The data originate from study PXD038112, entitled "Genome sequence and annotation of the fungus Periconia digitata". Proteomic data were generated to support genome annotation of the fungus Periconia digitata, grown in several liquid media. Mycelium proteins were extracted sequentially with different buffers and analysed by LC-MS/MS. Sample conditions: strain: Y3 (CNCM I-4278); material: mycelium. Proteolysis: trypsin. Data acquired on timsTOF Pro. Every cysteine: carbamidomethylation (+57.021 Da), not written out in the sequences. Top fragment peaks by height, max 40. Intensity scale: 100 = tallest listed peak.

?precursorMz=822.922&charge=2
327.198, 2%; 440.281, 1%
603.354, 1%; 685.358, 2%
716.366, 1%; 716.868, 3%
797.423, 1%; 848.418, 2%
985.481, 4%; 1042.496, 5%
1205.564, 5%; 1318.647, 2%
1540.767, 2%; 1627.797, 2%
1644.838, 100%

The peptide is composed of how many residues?
Its length is 14 residues.

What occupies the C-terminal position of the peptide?
R = arginine.

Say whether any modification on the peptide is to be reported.
No reportable modification.

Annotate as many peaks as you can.
1644.84 precursor; 1205.56 y10; 1042.50 y9; 985.48 y8; 327.20 b3; 1318.65 y11; 848.42 y7; 685.36 y6; 603.35 b5; 716.37 y12++; 440.28 b4; 797.42 b7

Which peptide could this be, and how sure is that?
NVLIYGHYDVQPAR
Estimated probability: 99%

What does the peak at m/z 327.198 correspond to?
m/z 327.198 is assigned as b3, that is, the first 3 residues (NVL), charge 1+.

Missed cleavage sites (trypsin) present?
No, none.